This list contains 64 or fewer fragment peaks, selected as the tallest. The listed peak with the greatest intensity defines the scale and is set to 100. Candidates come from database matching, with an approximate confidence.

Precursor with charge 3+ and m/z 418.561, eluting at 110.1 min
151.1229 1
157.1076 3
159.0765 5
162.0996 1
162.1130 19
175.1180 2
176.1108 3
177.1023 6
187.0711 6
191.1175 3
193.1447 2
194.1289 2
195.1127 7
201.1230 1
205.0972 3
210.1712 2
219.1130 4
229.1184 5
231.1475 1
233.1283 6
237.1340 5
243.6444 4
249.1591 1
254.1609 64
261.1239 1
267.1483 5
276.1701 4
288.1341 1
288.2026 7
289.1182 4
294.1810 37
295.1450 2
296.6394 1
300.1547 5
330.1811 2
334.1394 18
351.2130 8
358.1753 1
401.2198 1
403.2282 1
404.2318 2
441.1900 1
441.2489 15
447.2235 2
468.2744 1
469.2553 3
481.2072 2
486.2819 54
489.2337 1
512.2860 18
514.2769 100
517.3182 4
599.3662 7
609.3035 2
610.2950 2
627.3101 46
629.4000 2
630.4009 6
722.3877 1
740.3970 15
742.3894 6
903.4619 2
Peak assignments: {"159.08": "internal-DA-CO", "176.11": "b3^2", "187.07": "internal-DA", "191.12": "internal-AF-CO", "195.11": "internal-PP", "201.12": "internal-ID-CO", "219.11": "internal-AF", "229.12": "internal-ID", "233.13": "internal-PY-CO", "237.13": "b2-NH3", "254.16": "b2", "261.12": "internal-PY", "267.15": "internal-FF-CO", "276.17": "y2-H2O", "294.18": "y2", "295.15": "internal-FF", "300.15": "internal-IDA", "334.14": "internal-DAF", "351.21": "b3", "358.18": "internal-PPY", "441.25": "y3", "447.22": "internal-IDAF", "481.21": "internal-DAFF", "486.28": "a4", "489.23": "internal-PYID", "512.29": "y4", "514.28": "b4", "609.30": "y5-H2O", "627.31": "y5", "722.39": "y6-H2O", "740.40": "y6", "742.39": "b6", "903.46": "y7"}
Potential peptides:
1) RPPYIDAFFK, high
Elemental formula: C62H88N14O14 | Calculated monoisotopic mass: 1252.6604 Da | Matched intensity: 83% | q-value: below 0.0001 | Species: Aquifex aeolicus | Order not fixed by the main ion series: R1-P2, F9-K10

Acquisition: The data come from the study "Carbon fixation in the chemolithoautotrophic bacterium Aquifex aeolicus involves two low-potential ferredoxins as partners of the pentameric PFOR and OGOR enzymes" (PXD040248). The sample comes from Aquifex aeolicus. The sample: strain: VF5; material: cells; medium: SME mineral medium with thiosulfate under H2/CO2; time: late exponential phase; extract: total protein extract (5% SDS), S-Trap digestion. Cleaved with trypsin. The mass spectrometer used was Q Exactive, with HCD as the fragmentation method.